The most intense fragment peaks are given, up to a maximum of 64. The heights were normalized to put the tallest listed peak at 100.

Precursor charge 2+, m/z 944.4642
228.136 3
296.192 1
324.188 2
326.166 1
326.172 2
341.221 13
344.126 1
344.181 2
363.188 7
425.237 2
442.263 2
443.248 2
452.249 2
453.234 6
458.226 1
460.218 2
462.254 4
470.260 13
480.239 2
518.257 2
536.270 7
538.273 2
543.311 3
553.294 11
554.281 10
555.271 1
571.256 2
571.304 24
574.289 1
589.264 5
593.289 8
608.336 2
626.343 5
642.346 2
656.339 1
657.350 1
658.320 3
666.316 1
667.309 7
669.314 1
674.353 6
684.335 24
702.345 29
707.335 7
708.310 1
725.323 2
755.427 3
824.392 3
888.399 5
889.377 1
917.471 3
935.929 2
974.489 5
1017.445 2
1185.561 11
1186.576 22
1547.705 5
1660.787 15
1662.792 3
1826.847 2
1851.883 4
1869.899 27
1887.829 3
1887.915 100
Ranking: {"QVIETMPDGPINMVDTK": "99%"}
PTMs: none | Molecular formula: C80H134N20O28S2 | Monoisotopic mass: 1886.9118 Da | Bonds covered: 11 of 16 | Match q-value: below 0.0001 | Taxon: Akkermansia muciniphila | Stretches of unproven order: Q1-V2, P7-D8, P10-I11, D15-K17
Peak labels:
- y3, 363.188
- y4, 462.254
- y5, 593.289
- y6, 707.335
- y8, 917.471
- y9, 974.489
- y11, 1186.576
- y14, 1547.705
- y15, 1660.787
- b2, 228.136
- b3, 341.221
- b4, 470.260
- b5, 571.304
- b6, 702.345
- b3-NH3, 324.188
- b4-H2O, 452.249
- b4-NH3, 453.234
- b5-H2O, 553.294
- b5-NH3, 554.281
- b6-H2O, 684.335
- a4, 442.263
- a5, 543.311
- a6, 674.353
- parent, 1887.915
- IET-H2O internal, 326.172
- MPD internal, 344.126
- IET internal, 344.181
- VIET internal, 443.248

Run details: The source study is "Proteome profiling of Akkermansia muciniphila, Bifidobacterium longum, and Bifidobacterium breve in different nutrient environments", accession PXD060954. Material from Akkermansia muciniphila ATCC BAA-835 was analysed. Conditions of this sample: strain: ATCC BAA-835; treatment: monoculture; medium: BHI base medium; material: cell pellet; time: 24 h. The digestion used trypsin. The mass spectrometer used for acquisition was timsTOF Pro.